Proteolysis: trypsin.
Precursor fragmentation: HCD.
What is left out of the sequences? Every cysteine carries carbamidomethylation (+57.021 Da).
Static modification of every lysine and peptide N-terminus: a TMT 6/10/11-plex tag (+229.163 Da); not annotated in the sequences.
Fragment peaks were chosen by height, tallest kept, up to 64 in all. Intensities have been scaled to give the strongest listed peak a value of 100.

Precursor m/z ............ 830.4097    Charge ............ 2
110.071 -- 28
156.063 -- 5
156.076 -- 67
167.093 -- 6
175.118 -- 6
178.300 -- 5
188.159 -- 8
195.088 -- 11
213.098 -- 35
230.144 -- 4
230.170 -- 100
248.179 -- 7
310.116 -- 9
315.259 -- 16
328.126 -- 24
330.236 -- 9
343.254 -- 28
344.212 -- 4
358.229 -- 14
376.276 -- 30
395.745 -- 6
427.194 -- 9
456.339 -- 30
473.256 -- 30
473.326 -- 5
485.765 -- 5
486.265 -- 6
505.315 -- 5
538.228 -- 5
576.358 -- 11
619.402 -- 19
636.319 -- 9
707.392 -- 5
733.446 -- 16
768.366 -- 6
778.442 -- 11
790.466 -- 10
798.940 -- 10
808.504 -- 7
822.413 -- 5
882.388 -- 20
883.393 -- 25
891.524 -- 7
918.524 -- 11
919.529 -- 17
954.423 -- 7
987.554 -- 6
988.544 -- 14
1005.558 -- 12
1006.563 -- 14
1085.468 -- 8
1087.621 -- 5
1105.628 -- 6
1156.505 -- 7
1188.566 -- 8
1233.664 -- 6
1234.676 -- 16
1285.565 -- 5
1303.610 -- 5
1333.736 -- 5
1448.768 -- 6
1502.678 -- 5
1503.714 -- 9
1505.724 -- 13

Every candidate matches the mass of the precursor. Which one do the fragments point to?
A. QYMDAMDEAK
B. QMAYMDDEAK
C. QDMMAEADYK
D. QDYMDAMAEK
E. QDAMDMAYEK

Option D, QDYMDAMAEK. Totals of matched b and y ions: 4 for A, 3 for B, 3 for C, 9 for D and 4 for E.

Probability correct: 0.99
Annotated peaks:
mz,ion
376.276,y1
505.315,y2
576.358,y3
707.392,y4
778.442,y5
358.229,b1
473.256,b2
636.319,b3
882.388,b5
1285.565,y9-NH3
330.236,a1
230.170,tag ion